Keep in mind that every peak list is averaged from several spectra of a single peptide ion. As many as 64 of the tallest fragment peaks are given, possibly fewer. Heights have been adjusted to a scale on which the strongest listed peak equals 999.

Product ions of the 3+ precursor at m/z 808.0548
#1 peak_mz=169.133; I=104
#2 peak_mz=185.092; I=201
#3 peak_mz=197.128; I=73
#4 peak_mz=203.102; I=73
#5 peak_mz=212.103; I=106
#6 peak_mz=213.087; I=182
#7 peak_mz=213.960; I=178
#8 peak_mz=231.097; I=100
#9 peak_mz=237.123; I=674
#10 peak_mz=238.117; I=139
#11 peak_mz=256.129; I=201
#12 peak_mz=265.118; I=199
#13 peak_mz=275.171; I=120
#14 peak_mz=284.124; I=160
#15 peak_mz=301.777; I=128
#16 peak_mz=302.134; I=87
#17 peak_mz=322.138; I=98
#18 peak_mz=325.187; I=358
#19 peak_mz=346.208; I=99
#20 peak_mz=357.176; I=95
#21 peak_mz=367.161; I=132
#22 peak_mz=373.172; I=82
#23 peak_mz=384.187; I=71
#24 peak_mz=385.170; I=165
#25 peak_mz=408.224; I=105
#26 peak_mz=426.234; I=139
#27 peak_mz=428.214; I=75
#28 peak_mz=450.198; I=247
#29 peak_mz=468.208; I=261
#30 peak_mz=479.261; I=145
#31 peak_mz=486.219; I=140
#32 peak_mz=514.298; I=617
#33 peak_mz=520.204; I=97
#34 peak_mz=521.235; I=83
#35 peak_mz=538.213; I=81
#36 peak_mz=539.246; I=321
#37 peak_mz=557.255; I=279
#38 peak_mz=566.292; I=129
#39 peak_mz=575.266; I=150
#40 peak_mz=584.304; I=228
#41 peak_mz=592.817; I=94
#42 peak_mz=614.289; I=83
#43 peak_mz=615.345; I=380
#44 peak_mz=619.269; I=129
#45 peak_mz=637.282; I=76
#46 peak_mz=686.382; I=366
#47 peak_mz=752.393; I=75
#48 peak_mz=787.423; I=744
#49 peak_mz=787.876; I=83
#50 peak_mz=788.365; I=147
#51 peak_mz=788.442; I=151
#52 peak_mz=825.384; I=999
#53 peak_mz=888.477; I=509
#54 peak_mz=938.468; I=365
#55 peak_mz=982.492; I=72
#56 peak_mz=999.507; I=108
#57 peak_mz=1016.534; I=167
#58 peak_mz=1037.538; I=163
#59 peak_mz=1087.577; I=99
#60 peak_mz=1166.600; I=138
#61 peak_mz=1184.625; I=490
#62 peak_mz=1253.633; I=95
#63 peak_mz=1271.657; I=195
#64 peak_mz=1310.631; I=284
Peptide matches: {"ETATTAPVQTAS(ph)PAQTTATPAAGAK": 0.70, "ETATTAPVQT(ph)ASPAQTTATPAAGAK": 0.25}
The peaks do not settle the modification site.
Explained peaks, assuming the first:
275.171 → y3
346.208 → y4
514.298 → y6
615.345 → y7
686.382 → y8
787.423 → y9
888.477 → y10
1016.534 → y11
1087.577 → y12
1184.625 → y13
592.817 → y13 2+
231.097 → b2
302.134 → b3
575.266 → b6
999.507 → y11-NH3
584.304 → y13-NH3 2+
213.087 → b2-H2O
284.124 → b3-H2O
385.170 → b4-H2O
486.219 → b5-H2O
557.255 → b6-H2O
203.102 → a2
169.133 → PV-CO internal
197.128 → PV internal
325.187 → PVQ internal
426.234 → PVQT internal

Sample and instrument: Taxon: Escherichia coli. The experiment used HCD for fragmentation.